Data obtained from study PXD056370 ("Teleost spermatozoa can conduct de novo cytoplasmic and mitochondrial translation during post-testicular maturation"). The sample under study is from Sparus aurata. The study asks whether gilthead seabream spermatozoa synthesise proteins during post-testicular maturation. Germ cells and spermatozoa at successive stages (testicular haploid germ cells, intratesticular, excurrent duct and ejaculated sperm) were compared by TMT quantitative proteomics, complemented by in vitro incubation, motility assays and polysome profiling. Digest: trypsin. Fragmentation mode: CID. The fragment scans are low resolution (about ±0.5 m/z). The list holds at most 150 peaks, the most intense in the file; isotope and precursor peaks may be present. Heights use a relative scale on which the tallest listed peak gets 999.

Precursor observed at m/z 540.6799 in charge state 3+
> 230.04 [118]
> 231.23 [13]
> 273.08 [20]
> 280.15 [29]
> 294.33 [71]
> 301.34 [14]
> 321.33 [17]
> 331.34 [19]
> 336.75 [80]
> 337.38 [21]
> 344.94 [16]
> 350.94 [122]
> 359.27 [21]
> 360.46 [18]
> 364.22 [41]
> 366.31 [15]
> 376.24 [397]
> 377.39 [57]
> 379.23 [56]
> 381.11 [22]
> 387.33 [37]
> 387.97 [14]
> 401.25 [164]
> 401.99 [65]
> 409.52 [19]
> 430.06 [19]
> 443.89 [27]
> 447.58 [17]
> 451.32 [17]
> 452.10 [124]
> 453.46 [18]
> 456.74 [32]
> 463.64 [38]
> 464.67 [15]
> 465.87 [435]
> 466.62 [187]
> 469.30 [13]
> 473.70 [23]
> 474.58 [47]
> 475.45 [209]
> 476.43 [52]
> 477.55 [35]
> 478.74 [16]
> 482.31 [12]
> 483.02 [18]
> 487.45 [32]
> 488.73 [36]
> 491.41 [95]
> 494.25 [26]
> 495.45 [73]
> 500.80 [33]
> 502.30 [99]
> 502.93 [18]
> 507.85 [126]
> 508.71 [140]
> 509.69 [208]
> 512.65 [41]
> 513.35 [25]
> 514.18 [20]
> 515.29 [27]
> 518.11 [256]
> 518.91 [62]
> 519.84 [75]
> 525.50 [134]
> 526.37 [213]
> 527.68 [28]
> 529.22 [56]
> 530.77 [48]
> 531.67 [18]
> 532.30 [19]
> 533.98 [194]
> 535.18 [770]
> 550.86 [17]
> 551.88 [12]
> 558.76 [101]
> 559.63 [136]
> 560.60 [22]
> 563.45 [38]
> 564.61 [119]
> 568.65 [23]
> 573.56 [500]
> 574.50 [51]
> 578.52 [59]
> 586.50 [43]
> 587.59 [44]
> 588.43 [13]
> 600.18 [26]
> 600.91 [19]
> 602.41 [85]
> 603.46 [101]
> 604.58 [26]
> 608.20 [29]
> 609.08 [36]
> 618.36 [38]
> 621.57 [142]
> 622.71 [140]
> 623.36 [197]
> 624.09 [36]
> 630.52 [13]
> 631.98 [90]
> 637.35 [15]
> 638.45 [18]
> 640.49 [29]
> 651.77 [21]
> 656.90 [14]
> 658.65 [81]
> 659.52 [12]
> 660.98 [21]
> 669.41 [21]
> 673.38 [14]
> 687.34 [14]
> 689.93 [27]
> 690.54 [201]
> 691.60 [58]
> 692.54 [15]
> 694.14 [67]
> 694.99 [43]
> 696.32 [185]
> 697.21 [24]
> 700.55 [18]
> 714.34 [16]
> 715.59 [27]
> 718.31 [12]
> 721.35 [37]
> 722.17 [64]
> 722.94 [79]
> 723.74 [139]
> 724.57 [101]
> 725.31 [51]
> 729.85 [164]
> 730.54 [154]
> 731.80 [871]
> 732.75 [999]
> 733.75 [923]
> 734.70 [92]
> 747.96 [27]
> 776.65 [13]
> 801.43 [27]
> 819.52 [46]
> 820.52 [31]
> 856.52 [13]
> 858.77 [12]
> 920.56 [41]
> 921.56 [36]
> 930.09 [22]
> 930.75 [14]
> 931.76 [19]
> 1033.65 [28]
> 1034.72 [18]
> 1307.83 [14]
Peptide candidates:
* (tmt)-K(tmt)LTESQVK(tmt) (confidence 99%)
Monoisotopic mass: 1619.0226 Da
Precursor mass error: -2.9 ppm
Matched intensity: 25%
Protein match: Uncharacterized protein (A0A671X5B6)
Protein's organism: Sparus aurata
Precursor neutral mass: 1619.018 Da
Residues the ladder does not order: none
Peak labels:
350.94  b2 2+
376.24  y1
377.39  y1 isotope
401.25  b3 2+ or y5-H2O 2+
465.87  b4 2+
475.45  y2
476.43  y2 isotope
509.69  b5 2+
559.63  a1
564.61  b6-H2O 2+
573.56  b6 2+
587.59  b1
588.43  b1 isotope
603.46  y3
604.58  y3 isotope
623.36  b7 2+
690.54  y4
691.60  y4 isotope
819.52  y5
820.52  y5 isotope
920.56  y6
1033.65  y7
1034.72  y7 isotope